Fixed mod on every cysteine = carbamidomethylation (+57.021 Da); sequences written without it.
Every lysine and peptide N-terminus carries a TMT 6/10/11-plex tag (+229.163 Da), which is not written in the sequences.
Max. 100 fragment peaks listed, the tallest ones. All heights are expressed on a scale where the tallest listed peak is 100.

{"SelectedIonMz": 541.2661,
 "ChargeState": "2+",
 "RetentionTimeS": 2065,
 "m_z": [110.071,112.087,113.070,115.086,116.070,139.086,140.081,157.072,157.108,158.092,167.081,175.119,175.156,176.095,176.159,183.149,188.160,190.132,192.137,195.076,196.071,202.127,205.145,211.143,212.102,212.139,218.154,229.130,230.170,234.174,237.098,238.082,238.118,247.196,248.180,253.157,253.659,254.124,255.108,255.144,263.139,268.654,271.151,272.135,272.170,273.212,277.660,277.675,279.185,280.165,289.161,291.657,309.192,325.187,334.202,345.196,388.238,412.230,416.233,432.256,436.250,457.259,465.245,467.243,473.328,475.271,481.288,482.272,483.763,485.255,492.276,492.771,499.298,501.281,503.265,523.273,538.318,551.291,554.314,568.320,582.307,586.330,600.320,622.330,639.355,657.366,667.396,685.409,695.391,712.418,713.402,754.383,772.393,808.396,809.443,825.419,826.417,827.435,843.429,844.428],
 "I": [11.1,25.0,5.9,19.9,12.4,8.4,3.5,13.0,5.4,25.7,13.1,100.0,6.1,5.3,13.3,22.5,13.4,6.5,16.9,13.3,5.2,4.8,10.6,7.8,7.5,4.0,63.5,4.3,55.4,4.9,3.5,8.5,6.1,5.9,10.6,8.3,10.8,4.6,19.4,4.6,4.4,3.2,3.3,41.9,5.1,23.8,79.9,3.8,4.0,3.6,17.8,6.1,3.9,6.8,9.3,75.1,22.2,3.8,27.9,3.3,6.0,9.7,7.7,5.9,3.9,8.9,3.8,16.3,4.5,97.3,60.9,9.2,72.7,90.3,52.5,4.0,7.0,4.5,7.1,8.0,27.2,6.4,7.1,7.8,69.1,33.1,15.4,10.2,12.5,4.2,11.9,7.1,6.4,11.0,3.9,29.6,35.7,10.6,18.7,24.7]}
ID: DAS[Phospho]PINR (99%)
PTMs: phosphorylation on S3
Chemical formula: C39[13C]4H74N12[15N]O17P
Calculated mass: 1080.5168 Da
Precursor error: +0.8 ppm
Share of listed intensity explained: 44%
Cleavages seen: 5 of 6
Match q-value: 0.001
Precursor neutral mass: 1080.518 Da
Identified fragments:
imm(R-NH3): 112.087
y1-H2O: 157.108
y1-NH3: 158.092
y1: 175.119
cleaved tag: 230.170
y2-H2O: 271.151
y2-NH3: 272.135
y2: 289.161
int. PIN: 325.187
b1: 345.196
a2: 388.238
b2: 416.233
y4-H2O: 481.288
y4-NH3: 482.272
b3-H3PO4: 485.255
precursor-H3PO4²⁺: 492.276
y4: 499.298
y5-H3PO4: 568.320
b4-H3PO4: 582.307
y6-H3PO4: 639.355
b5-H3PO4: 695.391

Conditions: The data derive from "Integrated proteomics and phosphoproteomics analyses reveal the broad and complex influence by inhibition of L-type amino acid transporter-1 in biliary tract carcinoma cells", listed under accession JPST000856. This sample is of Homo sapiens origin. Sample conditions: strain: KKU-100; material: biliary tract cancer cells; extract: IMAC phosphopeptide enrichment. Protease for the digest: trypsin. The instrument was Q Exactive.